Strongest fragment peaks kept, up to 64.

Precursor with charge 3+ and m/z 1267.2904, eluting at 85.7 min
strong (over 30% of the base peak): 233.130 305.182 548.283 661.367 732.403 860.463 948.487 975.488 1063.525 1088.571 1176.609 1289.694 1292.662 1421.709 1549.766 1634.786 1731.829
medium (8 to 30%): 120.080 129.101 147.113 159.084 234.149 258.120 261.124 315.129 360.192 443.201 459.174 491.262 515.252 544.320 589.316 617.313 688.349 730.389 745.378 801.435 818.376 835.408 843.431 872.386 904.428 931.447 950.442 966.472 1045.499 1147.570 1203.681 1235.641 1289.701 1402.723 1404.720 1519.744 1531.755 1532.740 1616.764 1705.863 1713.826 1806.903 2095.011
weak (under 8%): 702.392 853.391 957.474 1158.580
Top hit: IPIGYWAFDLLDDDPYVTGVQEGFLDQAIGWASK - confident, 99%
Molecular formula: C179H255N39O53
Mass error: +1.0 ppm
Share of listed intensity explained: 84%
Cleavages seen: 26 of 33
Neutral mass: 3798.849 Da
Fragment assignments:
| m/z | ion |
|---|---|
| 548.283 | y5 |
| 1634.786 | b14 |
| 1731.829 | b15 |
| 1292.662 | y12 |
| 1176.609 | b10 |
| 1063.525 | b9 |
| 305.182 | y3 |
| 975.488 | y9 |
| 1088.571 | y10 |
| 1421.709 | y13 |
| 1289.694 | b11 |
| 233.130 | internal PY-CO |
| 661.367 | y6 |
| 1549.766 | y14 |
| 860.463 | y8 |
| 732.403 | y7 |
| 234.149 | y2 |
| 1404.720 | b12 |
| 801.435 | b7 |
| 1532.740 | y14-NH3 |
| 261.124 | internal PY |
| 1519.744 | b13 |
| 1235.641 | y11 |
| 730.389 | b6 |
| 1705.863 | y16 |
| 491.262 | y4 |
| 1806.903 | y17 |
| 1531.755 | y14-H2O |
| 688.349 | internal PIGYWA |
| 617.313 | internal PIGYW |
| 129.101 | y1-H2O |
| 147.113 | y1 |
| 843.431 | y8-NH3 |
| 360.192 | internal PYV |
| 1713.826 | b15-H2O |
| 2095.011 | b18 |
| 1616.764 | b14-H2O |
| 459.174 | internal LDDD |
| 544.320 | b5 |
| 315.129 | internal QEG |
| 120.080 | F immonium |
| 957.474 | y9-H2O |

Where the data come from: Proteins were cut into peptides with trypsin.